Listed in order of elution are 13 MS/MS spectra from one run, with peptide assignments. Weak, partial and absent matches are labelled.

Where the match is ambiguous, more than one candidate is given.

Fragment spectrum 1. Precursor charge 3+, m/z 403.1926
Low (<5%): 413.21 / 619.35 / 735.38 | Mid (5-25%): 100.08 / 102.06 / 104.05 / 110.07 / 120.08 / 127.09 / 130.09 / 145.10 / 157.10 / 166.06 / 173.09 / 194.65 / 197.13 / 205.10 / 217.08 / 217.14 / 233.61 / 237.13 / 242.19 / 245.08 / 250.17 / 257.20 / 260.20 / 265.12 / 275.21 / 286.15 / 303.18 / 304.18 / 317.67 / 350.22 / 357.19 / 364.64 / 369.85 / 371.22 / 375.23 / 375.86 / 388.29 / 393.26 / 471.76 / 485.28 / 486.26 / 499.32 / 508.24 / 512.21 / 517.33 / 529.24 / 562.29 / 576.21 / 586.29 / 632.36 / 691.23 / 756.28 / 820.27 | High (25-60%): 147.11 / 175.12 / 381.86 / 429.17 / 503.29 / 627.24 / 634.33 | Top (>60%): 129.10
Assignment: [Formyl]-ERDM[Oxidation]DELKK
Probability correct: 0.65
Other possibilities: other - 0.35
Interpreted peaks:
- 147.11: y(1)
- 275.21: y(2)
- 388.29: y(3)
- 194.65: y(3)++
- 517.33: y(4)
- 632.36: y(5)
- 429.17: b(3)
- 576.21: b(4)
- 691.23: b(5)
- 820.27: b(6)
- 129.10: y(1)-H2O
- 130.09: y(1)-NH3
- 257.20: y(2)-H2O
- 499.32: y(4)-H2O
- 250.17: y(4)-H2O++
- 512.21: b(4)-CH4SO
- 627.24: b(5)-CH4SO
- 756.28: b(6)-CH4SO
- 286.15: a(2)
- 381.86: p-CH4SO+++
- 102.06: imm. E
- 104.05: imm. M

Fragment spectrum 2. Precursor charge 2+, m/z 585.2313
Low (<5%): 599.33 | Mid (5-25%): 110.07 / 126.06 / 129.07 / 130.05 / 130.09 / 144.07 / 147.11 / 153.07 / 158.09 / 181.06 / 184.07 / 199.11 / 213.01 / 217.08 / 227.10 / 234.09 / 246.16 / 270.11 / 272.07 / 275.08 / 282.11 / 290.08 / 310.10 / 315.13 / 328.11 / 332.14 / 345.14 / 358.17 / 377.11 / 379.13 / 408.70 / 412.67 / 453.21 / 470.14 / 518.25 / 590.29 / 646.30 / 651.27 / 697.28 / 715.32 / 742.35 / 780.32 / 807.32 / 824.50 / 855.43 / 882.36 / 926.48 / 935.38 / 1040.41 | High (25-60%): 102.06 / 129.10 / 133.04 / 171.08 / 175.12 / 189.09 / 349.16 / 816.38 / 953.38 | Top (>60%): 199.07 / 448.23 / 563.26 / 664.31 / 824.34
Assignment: ESEC[Carbamidomethyl]TDVC[Propionamide]R
Probability correct: 0.75
Other possibilities: other - 0.25
Interpreted peaks:
- 175.12: y(1)
- 349.16: y(2)
- 448.23: y(3)
- 563.26: y(4)
- 664.31: y(5)
- 824.34: y(6)
- 412.67: y(6)++
- 953.38: y(7)
- 1040.41: y(8)
- 217.08: b(2)
- 158.09: y(1)-NH3
- 332.14: y(2)-NH3
- 646.30: y(5)-H2O
- 935.38: y(7)-H2O
- 199.07: b(2)-H2O
- 328.11: b(3)-H2O
- 102.06: a(1)
- 189.09: a(2)
- 272.07: int(EC[Carbamidomethyl]-H2O)
- 290.08: int(EC[Carbamidomethyl])
- 377.11: int(SEC[Carbamidomethyl])
- 133.04: imm. C(cam)

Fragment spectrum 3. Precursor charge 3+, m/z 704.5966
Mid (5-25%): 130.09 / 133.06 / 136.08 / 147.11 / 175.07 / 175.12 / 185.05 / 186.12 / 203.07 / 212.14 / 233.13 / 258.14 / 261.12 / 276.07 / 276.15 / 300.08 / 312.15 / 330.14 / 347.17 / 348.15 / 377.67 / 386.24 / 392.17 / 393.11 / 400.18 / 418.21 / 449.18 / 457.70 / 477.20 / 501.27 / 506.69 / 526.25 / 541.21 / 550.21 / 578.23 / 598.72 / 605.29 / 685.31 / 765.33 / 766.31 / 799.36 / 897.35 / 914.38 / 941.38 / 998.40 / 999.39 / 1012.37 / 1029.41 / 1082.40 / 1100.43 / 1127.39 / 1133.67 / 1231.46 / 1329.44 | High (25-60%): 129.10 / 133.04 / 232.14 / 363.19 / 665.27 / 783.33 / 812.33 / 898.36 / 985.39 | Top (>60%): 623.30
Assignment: KGSLDS[Phospho]DNDDSDC[Carbamidomethyl]PYSEK
Probability correct: 0.98
Interpreted peaks:
- 147.11: y(1)
- 276.15: y(2)
- 363.19: y(3)
- 526.25: y(4)
- 623.30: y(5)
- 312.15: y(5)++
- 783.33: y(6)
- 392.17: y(6)++
- 898.36: y(7)
- 985.39: y(8)
- 1100.43: y(9)
- 186.12: b(2)
- 386.24: b(4)
- 501.27: b(5)
- 1012.37: b(9)
- 1127.39: b(10)
- 1329.44: b(12)
- 129.10: y(1)-H2O
- 130.09: y(1)-NH3
- 258.14: y(2)-H2O
- 605.29: y(5)-H2O
- 765.33: y(6)-H2O
- 766.31: y(6)-NH3
- 1082.40: y(9)-H2O
- 685.31: b(7)-H3PO4
- 799.36: b(8)-H3PO4
- 400.18: b(8)-H3PO4++
- 914.38: b(9)-H3PO4
- 457.70: b(9)-H3PO4++
- 1029.41: b(10)-H3PO4
- 1231.46: b(12)-H3PO4
- 175.07: int(DS-CO)
- 185.05: int(DS-H2O)
- 203.07: int(DS)
- 233.13: int(PY-CO)
- 261.12: int(PY)
- 276.07: int(DC[Carbamidomethyl])
- 330.14: int(PYS-H2O)
- 348.15: int(PYS)
- 477.20: int(PYSE)
- 133.04: imm. C(cam)
- 136.08: imm. Y

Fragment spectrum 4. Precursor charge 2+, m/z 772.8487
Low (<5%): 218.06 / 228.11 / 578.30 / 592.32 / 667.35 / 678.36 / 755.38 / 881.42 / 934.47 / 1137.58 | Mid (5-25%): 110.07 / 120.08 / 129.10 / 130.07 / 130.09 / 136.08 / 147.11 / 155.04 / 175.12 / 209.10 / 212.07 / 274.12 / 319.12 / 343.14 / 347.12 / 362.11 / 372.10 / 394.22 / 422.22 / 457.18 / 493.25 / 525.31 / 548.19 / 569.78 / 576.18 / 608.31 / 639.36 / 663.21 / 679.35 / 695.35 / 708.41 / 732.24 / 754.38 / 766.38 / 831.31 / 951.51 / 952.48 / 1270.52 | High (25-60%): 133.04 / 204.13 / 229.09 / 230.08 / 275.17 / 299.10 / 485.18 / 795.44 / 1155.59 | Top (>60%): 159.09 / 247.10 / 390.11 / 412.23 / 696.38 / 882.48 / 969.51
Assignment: [Formyl]-GSGC[Carbamidomethyl]WSSVGNIHAGK
Probability correct: 0.90
Interpreted peaks:
- 147.11: y(1)
- 204.13: y(2)
- 275.17: y(3)
- 412.23: y(4)
- 525.31: y(5)
- 639.36: y(6)
- 696.38: y(7)
- 795.44: y(8)
- 882.48: y(9)
- 969.51: y(10)
- 1155.59: y(11)
- 578.30: y(11)++
- 230.08: b(3)
- 390.11: b(4)
- 576.18: b(5)
- 663.21: b(6)
- 1270.52: b(12)
- 129.10: y(1)-H2O
- 130.09: y(1)-NH3
- 394.22: y(4)-H2O
- 679.35: y(7)-NH3
- 951.51: y(10)-H2O
- 952.48: y(10)-NH3
- 1137.58: y(11)-H2O
- 569.78: y(11)-NH3++
- 155.04: b(2)-H2O
- 212.07: b(3)-H2O
- 372.10: b(4)-H2O
- 732.24: b(7)-H2O
- 831.31: b(8)-H2O
- 362.11: a(4)
- 548.19: a(5)
- 209.10: int(HA)
- 218.06: int(GC[Carbamidomethyl])
- 274.12: int(WS)
- 319.12: int(C[Carbamidomethyl]W-CO)
- 347.12: int(C[Carbamidomethyl]W)
- 422.22: int(GNIH)
- 110.07: imm. H
- 133.04: imm. C(cam)
- 159.09: imm. W

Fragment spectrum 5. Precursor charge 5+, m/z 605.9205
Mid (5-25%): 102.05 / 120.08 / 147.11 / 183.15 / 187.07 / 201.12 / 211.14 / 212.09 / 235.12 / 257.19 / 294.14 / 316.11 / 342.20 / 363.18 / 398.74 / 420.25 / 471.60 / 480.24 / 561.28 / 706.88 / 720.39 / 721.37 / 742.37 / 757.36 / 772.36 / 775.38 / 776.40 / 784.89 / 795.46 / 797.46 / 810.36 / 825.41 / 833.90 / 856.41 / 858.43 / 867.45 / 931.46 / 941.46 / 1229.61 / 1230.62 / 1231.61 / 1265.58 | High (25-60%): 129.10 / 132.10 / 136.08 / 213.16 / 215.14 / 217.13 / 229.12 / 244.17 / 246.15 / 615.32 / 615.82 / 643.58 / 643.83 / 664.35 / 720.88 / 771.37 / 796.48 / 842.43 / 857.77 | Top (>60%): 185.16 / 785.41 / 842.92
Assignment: IVEIPFNSTNK[Carbamidomethyl]YQLSIHKNPNASEPK
Probability correct: 0.20
Other possibilities: IVEIPFNSTNKYQLSIH[Carbamidomethyl]KNPNASEPK - 0.10; IVEIPFNSTNKYQLSIHK[Carbamidomethyl]NPNASEPK - 0.05; other - 0.65
These differ only in where the modification sits.
Interpreted peaks for the leading candidate:
- 147.11: y(1)
- 244.17: y(2)
- 742.37: y(7)
- 856.41: y(8)
- 561.28: y(10)++
- 776.40: y(20)+++
- 825.41: y(21)+++
- 857.77: y(22)+++
- 213.16: b(2)
- 342.20: b(3)
- 129.10: y(1)-H2O
- 363.18: y(7)-NH3++
- 185.16: a(2)
- 102.05: imm. E
- 120.08: imm. F
- 136.08: imm. Y

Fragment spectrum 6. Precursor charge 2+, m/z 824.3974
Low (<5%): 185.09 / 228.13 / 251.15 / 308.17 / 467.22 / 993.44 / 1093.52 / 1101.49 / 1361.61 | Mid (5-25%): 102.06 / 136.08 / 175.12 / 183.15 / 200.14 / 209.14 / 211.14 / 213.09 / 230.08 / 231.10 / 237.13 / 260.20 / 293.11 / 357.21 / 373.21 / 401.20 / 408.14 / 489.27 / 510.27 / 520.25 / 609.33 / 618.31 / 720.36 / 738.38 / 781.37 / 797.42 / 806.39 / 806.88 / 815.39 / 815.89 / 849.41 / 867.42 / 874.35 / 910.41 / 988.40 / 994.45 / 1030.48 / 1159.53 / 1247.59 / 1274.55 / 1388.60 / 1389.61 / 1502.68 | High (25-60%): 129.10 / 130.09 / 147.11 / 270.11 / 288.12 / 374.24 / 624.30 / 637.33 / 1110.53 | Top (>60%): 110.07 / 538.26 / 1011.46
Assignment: [Formyl]-TTGLHVTEYEDNLK
Probability correct: 0.85
Other possibilities: other - 0.15
Interpreted peaks:
- 147.11: y(1)
- 260.20: y(2)
- 374.24: y(3)
- 489.27: y(4)
- 618.31: y(5)
- 781.37: y(6)
- 910.41: y(7)
- 1011.46: y(8)
- 1110.53: y(9)
- 1247.59: y(10)
- 624.30: y(10)++
- 231.10: b(2)
- 288.12: b(3)
- 401.20: b(4)
- 538.26: b(5)
- 637.33: b(6)
- 738.38: b(7)
- 867.42: b(8)
- 1030.48: b(9)
- 1159.53: b(10)
- 1274.55: b(11)
- 1388.60: b(12)
- 129.10: y(1)-H2O
- 130.09: y(1)-NH3
- 357.21: y(3)-NH3
- 993.44: y(8)-H2O
- 213.09: b(2)-H2O
- 270.11: b(3)-H2O
- 520.25: b(5)-H2O
- 720.36: b(7)-H2O
- 849.41: b(8)-H2O
- 102.06: a(1)
- 373.21: a(4)
- 510.27: a(5)
- 609.33: a(6)
- 815.39: p-H2O++
- 815.89: p-NH3++
- 200.14: int(NL-CO)
- 209.14: int(HV-CO)
- 228.13: int(NL)
- 230.08: int(DN)
- 237.13: int(HV)
- 251.15: int(LH)
- 293.11: int(EY)
- 308.17: int(GLH)
- 408.14: int(YED)
- 467.22: int(HVTE)
- 110.07: imm. H
- 136.08: imm. Y
- 994.45: y(8)-H2O 13C
- 1389.61: b(12) 13C

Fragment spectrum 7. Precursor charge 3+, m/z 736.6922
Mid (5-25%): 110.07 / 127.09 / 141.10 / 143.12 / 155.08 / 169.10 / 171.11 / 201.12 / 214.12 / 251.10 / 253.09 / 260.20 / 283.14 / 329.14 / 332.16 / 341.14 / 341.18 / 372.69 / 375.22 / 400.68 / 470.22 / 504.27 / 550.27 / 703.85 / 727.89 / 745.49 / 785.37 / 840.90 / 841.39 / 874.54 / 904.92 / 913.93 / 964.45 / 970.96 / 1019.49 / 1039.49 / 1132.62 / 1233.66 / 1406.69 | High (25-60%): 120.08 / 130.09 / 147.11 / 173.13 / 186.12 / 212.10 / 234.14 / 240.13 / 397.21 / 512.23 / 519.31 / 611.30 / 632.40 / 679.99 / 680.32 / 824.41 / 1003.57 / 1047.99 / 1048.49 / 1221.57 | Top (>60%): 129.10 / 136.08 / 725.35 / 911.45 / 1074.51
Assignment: LGPNEQYK[Carbamidomethyl]FYSVNVDYSK
Probability correct: 0.90
Interpreted peaks:
- 147.11: y(1)
- 234.14: y(2)
- 397.21: y(3)
- 512.23: y(4)
- 611.30: y(5)
- 725.35: y(6)
- 824.41: y(7)
- 911.45: y(8)
- 1074.51: y(9)
- 1221.57: y(10)
- 1406.69: y(11)
- 703.85: y(11)++
- 913.93: y(14)++
- 970.96: y(15)++
- 1019.49: y(16)++
- 679.99: y(16)+++
- 1047.99: y(17)++
- 171.11: b(2)
- 129.10: y(1)-H2O
- 130.09: y(1)-NH3
- 840.90: y(13)-NH3++
- 904.92: y(14)-H2O++
- 143.12: a(2)
- 127.09: int(GP-CO)
- 155.08: int(GP)
- 186.12: int(VN-CO)
- 212.10: int(PN)
- 214.12: int(VN)
- 251.10: int(YS)
- 329.14: int(NVD)
- 341.14: int(PNE)
- 120.08: imm. F
- 136.08: imm. Y
- 680.32: y(16)+++ 13C
- 1048.49: y(17)++ 13C

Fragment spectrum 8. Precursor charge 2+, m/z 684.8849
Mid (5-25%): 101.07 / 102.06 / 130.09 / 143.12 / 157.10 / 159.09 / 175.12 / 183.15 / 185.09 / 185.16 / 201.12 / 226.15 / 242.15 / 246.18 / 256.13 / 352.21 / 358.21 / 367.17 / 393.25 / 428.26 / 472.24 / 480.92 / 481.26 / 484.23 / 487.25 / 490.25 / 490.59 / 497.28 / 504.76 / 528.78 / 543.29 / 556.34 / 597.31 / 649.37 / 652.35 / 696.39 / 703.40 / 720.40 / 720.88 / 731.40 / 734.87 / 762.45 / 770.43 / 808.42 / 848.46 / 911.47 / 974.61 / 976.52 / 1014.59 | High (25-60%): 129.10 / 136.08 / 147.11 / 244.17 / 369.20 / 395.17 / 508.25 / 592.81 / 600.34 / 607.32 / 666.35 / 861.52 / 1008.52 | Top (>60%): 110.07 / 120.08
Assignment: [Formyl]-QTHLVLQQFVK
Probability correct: 0.90
Interpreted peaks:
- 147.11: y(1)
- 246.18: y(2)
- 393.25: y(3)
- 649.37: y(5)
- 762.45: y(6)
- 861.52: y(7)
- 974.61: y(8)
- 556.34: y(9)++
- 395.17: b(3)
- 508.25: b(4)
- 607.32: b(5)
- 720.40: b(6)
- 848.46: b(7)
- 976.52: b(8)
- 129.10: y(1)-H2O
- 130.09: y(1)-NH3
- 367.17: a(3)
- 101.07: imm. Q
- 110.07: imm. H
- 120.08: imm. F

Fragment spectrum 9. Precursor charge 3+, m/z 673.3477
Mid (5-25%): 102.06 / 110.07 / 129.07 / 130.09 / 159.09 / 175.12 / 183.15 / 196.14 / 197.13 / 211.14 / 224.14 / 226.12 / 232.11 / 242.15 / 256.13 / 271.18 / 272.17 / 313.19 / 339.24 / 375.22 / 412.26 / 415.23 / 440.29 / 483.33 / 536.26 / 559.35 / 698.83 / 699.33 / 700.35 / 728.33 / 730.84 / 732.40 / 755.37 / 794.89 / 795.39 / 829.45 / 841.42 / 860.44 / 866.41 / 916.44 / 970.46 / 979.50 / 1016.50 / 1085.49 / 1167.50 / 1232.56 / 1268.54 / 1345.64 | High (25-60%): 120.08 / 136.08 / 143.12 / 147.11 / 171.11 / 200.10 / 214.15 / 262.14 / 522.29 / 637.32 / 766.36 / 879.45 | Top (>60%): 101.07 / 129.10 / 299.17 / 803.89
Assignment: VAQLPLKTC[Trioxidation]HLEDFLDK
Probability correct: 0.90
Interpreted peaks:
- 147.11: y(1)
- 262.14: y(2)
- 375.22: y(3)
- 522.29: y(4)
- 637.32: y(5)
- 766.36: y(6)
- 879.45: y(7)
- 1016.50: y(8)
- 1167.50: y(9)
- 1268.54: y(10)
- 698.83: y(11)++
- 755.37: y(12)++
- 803.89: y(13)++
- 860.44: y(14)++
- 171.11: b(2)
- 299.17: b(3)
- 412.26: b(4)
- 129.10: y(1)-H2O
- 130.09: y(1)-NH3
- 794.89: y(13)-H2O++
- 795.39: y(13)-NH3++
- 143.12: a(2)
- 271.18: a(3)
- 183.15: int(LP-CO)
- 200.10: int(AQ)
- 211.14: int(LP)
- 214.15: int(QL-CO)
- 242.15: int(QL)
- 313.19: int(AQL)
- 339.24: int(PLK)
- 440.29: int(PLKT)
- 728.33: int(PLKTC[Trioxidation]H)
- 101.07: imm. Q
- 102.06: imm. E
- 110.07: imm. H
- 120.08: imm. F
- 699.33: y(11)++ 13C

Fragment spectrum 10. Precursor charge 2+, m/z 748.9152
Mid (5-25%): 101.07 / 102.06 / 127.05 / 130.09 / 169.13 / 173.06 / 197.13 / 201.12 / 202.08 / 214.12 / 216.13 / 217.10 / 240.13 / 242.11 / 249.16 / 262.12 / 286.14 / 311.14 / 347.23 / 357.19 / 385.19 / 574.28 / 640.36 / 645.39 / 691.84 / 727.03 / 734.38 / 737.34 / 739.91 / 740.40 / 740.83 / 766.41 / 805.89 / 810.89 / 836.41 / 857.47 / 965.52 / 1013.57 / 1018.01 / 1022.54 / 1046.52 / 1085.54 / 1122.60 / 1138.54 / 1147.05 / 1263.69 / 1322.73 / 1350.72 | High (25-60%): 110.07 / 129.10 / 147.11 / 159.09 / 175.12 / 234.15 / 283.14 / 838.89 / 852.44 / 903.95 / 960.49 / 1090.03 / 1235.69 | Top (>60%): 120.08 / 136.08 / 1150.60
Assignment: [Formyl]-LGWVRPDLGQLSK
Probability correct: 0.80
Other possibilities: other - 0.20
Interpreted peaks:
- 147.11: y(1)
- 234.15: y(2)
- 347.23: y(3)
- 645.39: y(6)
- 857.47: y(8)
- 1013.57: y(9)
- 385.19: b(3)
- 640.36: b(5)
- 852.44: b(7)
- 965.52: b(8)
- 1022.54: b(9)
- 1150.60: b(10)
- 1263.69: b(11)
- 1350.72: b(12)
- 129.10: y(1)-H2O
- 130.09: y(1)-NH3
- 216.13: y(2)-H2O
- 357.19: a(3)
- 1122.60: a(10)
- 1235.69: a(11)
- 1322.73: a(12)
- 739.91: p-H2O++
- 740.40: p-NH3++
- 286.14: int(DLG)
- 101.07: imm. Q
- 159.09: imm. W

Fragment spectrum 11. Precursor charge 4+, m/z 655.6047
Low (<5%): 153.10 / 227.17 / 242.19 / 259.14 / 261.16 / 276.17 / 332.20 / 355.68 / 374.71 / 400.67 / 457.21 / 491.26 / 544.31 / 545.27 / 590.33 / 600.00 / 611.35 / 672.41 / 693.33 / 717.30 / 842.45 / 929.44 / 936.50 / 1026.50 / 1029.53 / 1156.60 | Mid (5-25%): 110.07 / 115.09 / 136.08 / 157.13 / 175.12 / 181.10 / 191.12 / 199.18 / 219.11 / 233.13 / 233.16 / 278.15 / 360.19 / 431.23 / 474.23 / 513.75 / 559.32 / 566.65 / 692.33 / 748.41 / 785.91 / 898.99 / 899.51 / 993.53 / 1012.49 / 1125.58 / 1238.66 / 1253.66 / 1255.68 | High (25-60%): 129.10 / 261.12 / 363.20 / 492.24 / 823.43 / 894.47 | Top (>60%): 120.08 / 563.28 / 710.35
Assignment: LLT[Dehydrated]PGFHYDVLKPYVAIFAESTR
Probability correct: 0.85
Other possibilities: other - 0.15
Interpreted peaks:
- 175.12: y(1)
- 276.17: y(2)
- 363.20: y(3)
- 492.24: y(4)
- 563.28: y(5)
- 710.35: y(6)
- 355.68: y(6)++
- 823.43: y(7)
- 894.47: y(8)
- 993.53: y(9)
- 1156.60: y(10)
- 1253.66: y(11)
- 936.50: y(16)++
- 227.17: b(2)
- 611.35: b(6)
- 748.41: b(7)
- 374.71: b(7)++
- 1026.50: b(9)
- 513.75: b(9)++
- 1125.58: b(10)
- 1238.66: b(11)
- 898.99: b(16)++
- 259.14: y(2)-NH3
- 474.23: y(4)-H2O
- 545.27: y(5)-H2O
- 692.33: y(6)-H2O
- 693.33: y(6)-NH3
- 199.18: a(2)
- 153.10: int(T[Dehydrated]P-CO)
- 181.10: int(T[Dehydrated]P)
- 191.12: int(FA-CO)
- 219.11: int(FA)
- 233.13: int(PY-CO)
- 233.16: int(IF-CO)
- 242.19: int(LK)
- 261.12: int(PY)
- 261.16: int(IF)
- 360.19: int(PYV)
- 431.23: int(PYVA)
- 544.31: int(PYVAI)
- 717.30: int(PGFHYD)
- 110.07: imm. H
- 120.08: imm. F
- 136.08: imm. Y

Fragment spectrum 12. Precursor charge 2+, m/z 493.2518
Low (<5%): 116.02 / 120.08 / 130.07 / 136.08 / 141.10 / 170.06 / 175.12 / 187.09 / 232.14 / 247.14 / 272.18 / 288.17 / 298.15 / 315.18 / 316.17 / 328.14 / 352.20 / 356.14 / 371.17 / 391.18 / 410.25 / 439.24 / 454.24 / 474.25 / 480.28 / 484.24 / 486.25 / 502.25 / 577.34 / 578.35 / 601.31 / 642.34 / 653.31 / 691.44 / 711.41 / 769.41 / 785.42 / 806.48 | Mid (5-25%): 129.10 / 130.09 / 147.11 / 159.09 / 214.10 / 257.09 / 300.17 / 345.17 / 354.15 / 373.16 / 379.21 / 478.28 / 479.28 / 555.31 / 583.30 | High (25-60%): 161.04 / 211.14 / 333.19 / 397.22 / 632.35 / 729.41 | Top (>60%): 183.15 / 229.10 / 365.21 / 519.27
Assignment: C[Pyro-carbamidomethyl]IPIWWK
Probability correct: 0.75
Other possibilities: other - 0.25
Interpreted peaks:
- 147.11: y(1)
- 333.19: y(2)
- 519.27: y(3)
- 632.35: y(4)
- 729.41: y(5)
- 365.21: y(5)++
- 257.09: b(2)
- 354.15: b(3)
- 653.31: b(5)
- 129.10: y(1)-H2O
- 130.09: y(1)-NH3
- 315.18: y(2)-H2O
- 316.17: y(2)-NH3
- 502.25: y(3)-NH3
- 116.02: a(1)
- 229.10: a(2)
- 183.15: int(IP-CO)
- 211.14: int(IP)
- 272.18: int(IW-CO)
- 300.17: int(IW)
- 345.17: int(WW-CO)
- 373.16: int(WW)
- 397.22: int(PIW)
- 486.25: int(IWW)
- 583.30: int(PIWW)
- 159.09: imm. W

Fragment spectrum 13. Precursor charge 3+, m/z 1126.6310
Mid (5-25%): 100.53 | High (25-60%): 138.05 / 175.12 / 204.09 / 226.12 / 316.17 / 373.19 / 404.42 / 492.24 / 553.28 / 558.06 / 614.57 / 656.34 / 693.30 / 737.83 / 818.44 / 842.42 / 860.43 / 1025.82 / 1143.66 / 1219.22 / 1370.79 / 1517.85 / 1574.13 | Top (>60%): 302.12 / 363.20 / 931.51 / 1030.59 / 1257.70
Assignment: VIPQFTWTVPFAISASLFINLVINVLETSR picked at isotope +2
Probability correct: 0.90
Interpreted peaks:
- 175.12: y(1)
- 363.20: y(3)
- 492.24: y(4)
- 818.44: y(7)
- 931.51: y(8)
- 1030.59: y(9)
- 1143.66: y(10)
- 1257.70: y(11)
- 1370.79: y(12)
- 1517.85: y(13)
- 226.12: int(PQ)
- 316.17: int(PFA)
- 373.19: int(PQF)

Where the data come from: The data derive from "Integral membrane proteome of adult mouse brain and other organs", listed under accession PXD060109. The sample under study is from Mus musculus. The sample: genotype: wild type; material: kidney; extract: integral membrane fraction (carbonate-extracted); time: adult. The protease here was trypsin.